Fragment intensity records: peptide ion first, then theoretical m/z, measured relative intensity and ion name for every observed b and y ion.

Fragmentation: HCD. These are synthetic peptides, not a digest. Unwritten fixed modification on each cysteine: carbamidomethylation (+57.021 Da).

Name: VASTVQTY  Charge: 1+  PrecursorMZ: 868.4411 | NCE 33
[171.113,57] [b(2)],
[182.081,95] [y(1)],
[258.145,31] [b(3)],
[283.129,26] [y(2)],
[359.193,100] [b(4)],
[411.187,43] [y(3)],
[458.261,36] [b(5)],
[586.320,17] [b(6)]

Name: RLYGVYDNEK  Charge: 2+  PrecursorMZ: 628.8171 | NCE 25
[147.113,59] [y(1)],
[270.192,7] [b(2)],
[276.155,22] [y(2)],
[390.198,75] [y(3)],
[433.256,11] [b(3)],
[434.222,1] [b(7)²⁺],
[490.277,5] [b(4)],
[491.243,2] [b(8)²⁺],
[505.225,14] [y(4)],
[550.767,6] [y(9)²⁺],
[555.764,12] [b(9)²⁺],
[589.346,59] [b(5)],
[668.289,22] [y(5)],
[752.409,36] [b(6)],
[767.357,2] [y(6)],
[824.378,5] [y(7)],
[867.436,100] [b(7)],
[981.479,44] [b(8)],
[987.442,7] [y(8)],
[1100.526,14] [y(9)],
[1110.521,70] [b(9)]

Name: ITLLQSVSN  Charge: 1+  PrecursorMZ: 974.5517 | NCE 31
[133.061,7] [y(1)],
[215.139,64] [b(2)],
[220.093,36] [y(2)],
[319.161,9] [y(3)],
[328.223,100] [b(3)],
[406.193,7] [y(4)],
[441.307,40] [b(4)],
[534.252,13] [y(5)],
[569.366,16] [b(5)],
[647.336,4] [y(6)],
[656.398,9] [b(6)]

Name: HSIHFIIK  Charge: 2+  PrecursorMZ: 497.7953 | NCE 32
[147.113,83] [y(1)],
[225.098,49] [b(2)],
[238.124,12] [b(4)²⁺],
[260.197,79] [y(2)],
[311.658,100] [b(5)²⁺],
[329.208,2] [y(5)²⁺],
[338.182,23] [b(3)],
[368.200,63] [b(6)²⁺],
[373.281,14] [y(3)],
[424.742,10] [b(7)²⁺],
[429.266,6] [y(7)²⁺],
[475.241,48] [b(4)],
[520.349,18] [y(4)],
[622.310,67] [b(5)],
[657.408,19] [y(5)],
[735.394,53] [b(6)],
[770.492,24] [y(6)],
[848.478,14] [b(7)],
[857.524,47] [y(7)]

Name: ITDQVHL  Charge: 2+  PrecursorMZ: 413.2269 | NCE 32
[132.102,9] [y(1)],
[215.139,9] [b(2)],
[269.161,100] [y(2)],
[368.229,15] [y(3)],
[496.288,7] [y(4)],
[611.315,23] [y(5)],
[694.352,8] [b(6)],
[712.362,49] [y(6)]

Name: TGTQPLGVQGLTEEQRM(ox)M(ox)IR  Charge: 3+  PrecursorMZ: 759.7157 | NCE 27
[159.076,6] [b(2)],
[260.124,5] [b(3)],
[388.183,7] [b(4)],
[698.340,4] [y(11)²⁺],
[762.369,7] [y(12)²⁺],
[811.903,3] [y(13)²⁺],
[840.414,16] [y(14)²⁺],
[896.956,7] [y(15)²⁺],
[945.482,100] [y(16)²⁺],
[1009.512,5] [y(17)²⁺]

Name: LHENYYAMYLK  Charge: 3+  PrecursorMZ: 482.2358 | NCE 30
[147.113,18] [y(1)],
[251.150,21] [b(2)],
[260.197,27] [y(2)],
[277.654,2] [y(4)²⁺],
[313.173,2] [y(5)²⁺],
[329.153,2] [b(5)²⁺],
[380.193,13] [b(3)],
[394.704,1] [y(6)²⁺],
[423.260,31] [y(3)],
[494.236,38] [b(4)],
[554.301,37] [y(4)],
[625.338,100] [y(5)],
[657.299,80] [b(5)],
[788.401,17] [y(6)],
[820.362,9] [b(6)],
[891.400,4] [b(7)]